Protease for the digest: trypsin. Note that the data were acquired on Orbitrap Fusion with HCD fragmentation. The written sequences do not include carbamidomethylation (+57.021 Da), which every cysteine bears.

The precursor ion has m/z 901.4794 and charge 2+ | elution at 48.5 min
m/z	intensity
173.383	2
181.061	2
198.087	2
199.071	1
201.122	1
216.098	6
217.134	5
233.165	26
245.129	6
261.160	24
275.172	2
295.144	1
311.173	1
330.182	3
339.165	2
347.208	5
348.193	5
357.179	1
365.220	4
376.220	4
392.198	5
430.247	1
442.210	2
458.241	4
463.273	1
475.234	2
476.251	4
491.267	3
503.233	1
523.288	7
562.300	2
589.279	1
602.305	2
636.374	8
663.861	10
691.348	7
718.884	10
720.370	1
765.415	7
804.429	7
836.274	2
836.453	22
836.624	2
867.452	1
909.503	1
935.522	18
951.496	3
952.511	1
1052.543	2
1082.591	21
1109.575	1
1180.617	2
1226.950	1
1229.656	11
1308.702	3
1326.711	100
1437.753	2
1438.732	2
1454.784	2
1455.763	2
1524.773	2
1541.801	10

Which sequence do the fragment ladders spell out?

The precursor appears at m/z 901.4794 with charge 2+; its neutral mass is 1800.944 Da.

Series: y; read from: C-terminus; start: water plus a proton (19.018):
y 275.172: +256.154 = a mass that would fit K + Q
y 376.220: +101.048 = T
y 523.288: +147.068 = F
y 636.374: +113.086 = L/I
y 765.415: +129.041 = E
y 836.453: +71.038 = A
y 935.522: +99.069 = V
y 1082.591: +147.069 = F
y 1229.656: +147.065 = F
y 1326.711: +97.055 = P
y 1454.784: +128.073 = Q
y 1541.801: +87.017 = S
Mass difference, last y ion to MH+: 260.15 = a mass that would fit F + L/I

b ions in order from the N-terminus, measured from a proton (1.007):
b2 261.160: +260.153 = a mass that would fit F + L/I
b3 348.193: +87.033 = S
b4 476.251: +128.058 = Q
b6 720.370: +244.119 = a mass that would fit F + P, or L/I + M

Result: {260.153}SQPFFVAELFT{256.154}, incomplete where a mass is shown. L = Leu or Ile.

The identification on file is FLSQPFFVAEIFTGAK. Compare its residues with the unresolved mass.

Gap 260.153 -> FL (260.152)
Gap 256.154 -> GAK (256.154)
Peptide mass: 1800.945 Da (calculated).

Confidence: 99%
Interpreted peaks:
- SQ-H2O internal, 198.087
- y2-NH3, 201.122
- SQ internal, 216.098
- PF-CO internal, 217.134
- a2, 233.165
- PF internal, 245.129
- b2, 261.160
- y3, 275.172
- FF internal, 295.144
- b3-H2O, 330.182
- b3, 348.193
- y4, 376.220
- PFF internal, 392.198
- b4-H2O, 458.241
- b4, 476.251
- PFFV internal, 491.267
- y5, 523.288
- PFFVA internal, 562.300
- y6, 636.374
- y12^2+, 663.861
- PFFVAE internal, 691.348
- y13-H2O^2+, 718.884
- b6, 720.370
- y7, 765.415
- y8, 836.453
- y9, 935.522
- y10, 1082.591
- y11, 1229.656
- y12-H2O, 1308.702
- y12, 1326.711
- y13-NH3, 1437.753
- y13, 1454.784
- y14-NH3, 1524.773
- y14, 1541.801